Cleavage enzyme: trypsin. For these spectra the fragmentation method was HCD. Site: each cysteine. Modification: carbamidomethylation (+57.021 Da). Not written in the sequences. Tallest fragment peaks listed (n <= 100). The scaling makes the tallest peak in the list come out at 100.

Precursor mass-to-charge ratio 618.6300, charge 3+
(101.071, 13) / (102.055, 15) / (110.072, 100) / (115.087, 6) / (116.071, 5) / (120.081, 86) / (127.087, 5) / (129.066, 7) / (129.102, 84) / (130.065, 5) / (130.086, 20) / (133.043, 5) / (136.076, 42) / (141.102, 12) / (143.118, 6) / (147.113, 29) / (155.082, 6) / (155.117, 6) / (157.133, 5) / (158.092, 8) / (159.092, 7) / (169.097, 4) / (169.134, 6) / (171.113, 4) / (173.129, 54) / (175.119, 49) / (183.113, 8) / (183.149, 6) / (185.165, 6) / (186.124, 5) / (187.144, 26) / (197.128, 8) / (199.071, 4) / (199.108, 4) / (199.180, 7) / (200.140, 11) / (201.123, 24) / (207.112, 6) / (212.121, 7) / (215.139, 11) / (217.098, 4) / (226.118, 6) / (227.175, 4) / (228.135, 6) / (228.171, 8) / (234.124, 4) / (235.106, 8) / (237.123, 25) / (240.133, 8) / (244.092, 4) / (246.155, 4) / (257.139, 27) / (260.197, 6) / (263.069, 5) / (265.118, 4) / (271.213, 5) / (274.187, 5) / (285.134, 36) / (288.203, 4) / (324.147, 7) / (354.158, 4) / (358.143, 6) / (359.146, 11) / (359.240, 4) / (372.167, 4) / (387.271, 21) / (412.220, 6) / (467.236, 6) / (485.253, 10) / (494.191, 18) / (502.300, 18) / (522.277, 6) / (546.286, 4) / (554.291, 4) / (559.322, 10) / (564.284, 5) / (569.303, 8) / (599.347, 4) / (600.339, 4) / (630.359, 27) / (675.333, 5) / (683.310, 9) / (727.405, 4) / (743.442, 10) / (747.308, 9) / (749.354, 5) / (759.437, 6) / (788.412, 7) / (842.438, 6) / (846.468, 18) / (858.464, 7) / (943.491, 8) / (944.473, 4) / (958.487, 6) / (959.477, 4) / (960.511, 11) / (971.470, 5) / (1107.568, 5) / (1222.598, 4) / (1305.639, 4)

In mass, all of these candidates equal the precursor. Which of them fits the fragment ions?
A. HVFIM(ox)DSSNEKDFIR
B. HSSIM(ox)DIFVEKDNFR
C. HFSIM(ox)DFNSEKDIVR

C

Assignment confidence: highly likely
Annotation: 175.12: y1, 274.19: y2, 387.27: y3, 502.30: y4, 759.44: y6, 846.47: y7, 960.51: y8, 1107.57: y9, 554.29: y9^2, 1222.60: y10, 285.13: b2, 372.17: b3, 485.25: b4, 747.31: b6, 158.09: y1-NH3, 943.49: y8-NH3, 1305.64: y11-CH4SO, 354.16: b3-H2O, 467.24: b4-H2O, 234.12: b4-H2O^2, 683.31: b6-CH4SO, 257.14: a2, 102.06: Imm-E, 110.07: Imm-H, 120.08: Imm-F